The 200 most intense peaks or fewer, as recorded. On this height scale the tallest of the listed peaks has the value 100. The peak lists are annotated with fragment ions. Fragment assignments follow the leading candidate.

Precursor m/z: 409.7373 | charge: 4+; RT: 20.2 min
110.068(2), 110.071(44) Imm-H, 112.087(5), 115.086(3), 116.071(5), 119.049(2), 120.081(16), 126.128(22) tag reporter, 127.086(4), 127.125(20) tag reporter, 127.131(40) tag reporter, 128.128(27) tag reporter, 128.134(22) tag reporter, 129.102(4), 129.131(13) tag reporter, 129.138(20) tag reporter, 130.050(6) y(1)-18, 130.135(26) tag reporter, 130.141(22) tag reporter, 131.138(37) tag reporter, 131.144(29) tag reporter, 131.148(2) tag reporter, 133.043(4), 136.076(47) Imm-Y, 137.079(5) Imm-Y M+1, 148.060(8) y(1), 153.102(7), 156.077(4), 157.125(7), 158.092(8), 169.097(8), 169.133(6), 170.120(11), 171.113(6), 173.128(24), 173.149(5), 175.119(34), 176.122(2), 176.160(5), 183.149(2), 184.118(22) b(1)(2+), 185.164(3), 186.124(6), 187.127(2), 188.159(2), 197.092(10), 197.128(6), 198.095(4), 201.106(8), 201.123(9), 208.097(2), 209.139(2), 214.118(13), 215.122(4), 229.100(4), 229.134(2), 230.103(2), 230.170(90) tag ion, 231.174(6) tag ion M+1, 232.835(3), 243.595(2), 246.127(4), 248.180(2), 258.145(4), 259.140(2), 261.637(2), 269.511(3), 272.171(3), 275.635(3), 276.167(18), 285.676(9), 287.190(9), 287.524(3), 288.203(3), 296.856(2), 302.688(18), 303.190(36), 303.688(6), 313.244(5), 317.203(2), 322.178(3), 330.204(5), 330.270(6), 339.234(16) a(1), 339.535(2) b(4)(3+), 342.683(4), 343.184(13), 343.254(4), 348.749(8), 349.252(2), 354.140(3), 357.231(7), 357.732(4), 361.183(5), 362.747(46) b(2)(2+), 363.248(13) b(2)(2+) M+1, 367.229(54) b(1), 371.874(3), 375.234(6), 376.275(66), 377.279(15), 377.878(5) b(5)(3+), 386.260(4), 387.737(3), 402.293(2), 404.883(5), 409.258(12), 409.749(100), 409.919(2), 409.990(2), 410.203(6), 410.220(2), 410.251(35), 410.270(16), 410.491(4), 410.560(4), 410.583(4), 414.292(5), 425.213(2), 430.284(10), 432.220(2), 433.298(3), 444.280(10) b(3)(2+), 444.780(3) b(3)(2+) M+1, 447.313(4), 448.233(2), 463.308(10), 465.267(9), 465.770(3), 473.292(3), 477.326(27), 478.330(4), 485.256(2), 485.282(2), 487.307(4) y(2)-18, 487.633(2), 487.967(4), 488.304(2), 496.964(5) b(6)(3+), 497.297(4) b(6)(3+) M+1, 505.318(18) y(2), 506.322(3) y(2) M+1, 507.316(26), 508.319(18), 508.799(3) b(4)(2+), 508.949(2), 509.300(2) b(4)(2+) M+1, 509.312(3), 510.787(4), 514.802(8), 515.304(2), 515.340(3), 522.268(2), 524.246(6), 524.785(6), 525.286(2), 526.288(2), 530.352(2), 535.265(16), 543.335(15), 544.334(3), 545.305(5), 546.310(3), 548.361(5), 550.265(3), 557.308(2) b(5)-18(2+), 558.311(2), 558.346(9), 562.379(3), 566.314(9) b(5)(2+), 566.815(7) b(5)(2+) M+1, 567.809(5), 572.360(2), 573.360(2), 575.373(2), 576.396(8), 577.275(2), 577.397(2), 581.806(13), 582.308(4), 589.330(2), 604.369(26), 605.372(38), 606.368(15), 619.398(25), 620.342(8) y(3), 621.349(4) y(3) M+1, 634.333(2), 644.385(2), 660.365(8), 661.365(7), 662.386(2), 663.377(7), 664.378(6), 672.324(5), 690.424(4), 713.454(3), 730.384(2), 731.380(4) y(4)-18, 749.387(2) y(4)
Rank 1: [TMT6plex]-HK[TMT6plex]YEN[Deamidated]K[TMT6plex]E - 98%
Modifications: a TMT 6/10/11-plex tag on the N-terminus, a TMT 6/10/11-plex tag on K2, deamidation on N5 and a TMT 6/10/11-plex tag on K6 | Molecular formula: C65[13C]12H121N14[15N]3O21 | Calculated monoisotopic mass: 1634.9237 Da | Species: Mus musculus

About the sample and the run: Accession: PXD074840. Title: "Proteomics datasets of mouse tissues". The analysed material came from Mus musculus. Protease for the digest: trypsin. Instrument = Orbitrap Exploris 240; fragmentation = HCD.